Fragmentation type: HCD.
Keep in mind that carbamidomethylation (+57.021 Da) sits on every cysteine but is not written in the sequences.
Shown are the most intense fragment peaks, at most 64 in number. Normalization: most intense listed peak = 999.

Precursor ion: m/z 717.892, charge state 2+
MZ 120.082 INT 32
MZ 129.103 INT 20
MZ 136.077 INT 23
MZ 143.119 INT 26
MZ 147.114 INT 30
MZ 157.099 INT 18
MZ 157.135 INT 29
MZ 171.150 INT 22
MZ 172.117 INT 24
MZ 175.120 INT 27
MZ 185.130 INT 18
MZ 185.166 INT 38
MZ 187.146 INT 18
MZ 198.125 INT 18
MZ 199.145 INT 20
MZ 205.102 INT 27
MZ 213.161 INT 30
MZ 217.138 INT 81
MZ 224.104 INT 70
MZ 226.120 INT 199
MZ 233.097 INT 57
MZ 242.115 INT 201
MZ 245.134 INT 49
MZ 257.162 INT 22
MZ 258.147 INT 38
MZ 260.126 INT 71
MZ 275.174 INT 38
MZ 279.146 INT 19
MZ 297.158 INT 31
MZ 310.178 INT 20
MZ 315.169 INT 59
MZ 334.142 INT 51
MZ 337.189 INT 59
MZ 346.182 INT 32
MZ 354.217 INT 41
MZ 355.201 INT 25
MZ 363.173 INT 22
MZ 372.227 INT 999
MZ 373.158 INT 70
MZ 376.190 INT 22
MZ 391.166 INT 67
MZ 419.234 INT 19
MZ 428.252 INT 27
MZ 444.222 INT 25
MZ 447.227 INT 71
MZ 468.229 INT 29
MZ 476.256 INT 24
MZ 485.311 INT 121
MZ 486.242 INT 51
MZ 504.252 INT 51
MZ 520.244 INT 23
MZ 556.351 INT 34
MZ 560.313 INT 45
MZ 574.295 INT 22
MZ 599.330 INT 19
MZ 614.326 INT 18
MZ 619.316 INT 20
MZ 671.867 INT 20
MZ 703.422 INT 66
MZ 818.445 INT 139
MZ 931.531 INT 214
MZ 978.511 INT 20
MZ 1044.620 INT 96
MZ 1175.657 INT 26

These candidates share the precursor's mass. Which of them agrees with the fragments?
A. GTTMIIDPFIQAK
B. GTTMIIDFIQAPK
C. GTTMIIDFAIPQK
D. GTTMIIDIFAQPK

Candidate C, GTTMIIDFAIPQK. b and y ion matches: 9 for A, 10 for B, 13 for C and 10 for D.

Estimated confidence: 99%
Assigned peaks: imm(F) (120.082), y1-18 (129.103), y1 (147.114), AI-28 internal (157.135), AI internal (185.130), PQ-28 internal (198.125), TM-28 internal (205.102), MI-28 internal (217.138), PQ internal (226.120), TM internal (233.097), b3-18 (242.115), MI internal (245.134), y2-18 (257.162), y2-17 (258.147), b3 (260.126), y2 (275.174), DFA internal (334.142), TMI internal (346.182), y3-18 (354.217), y3-17 (355.201), a4 (363.173), y3 (372.227), b4-18 (373.158), IDF internal (376.190), b4 (391.166), TTMI internal (447.227), a5 (476.256), y4 (485.311), b5-18 (486.242), b5 (504.252), y5 (556.351), b6-18 (599.330), y6 (703.422), y7 (818.445), y8 (931.531), y9 (1044.620), y10 (1175.657)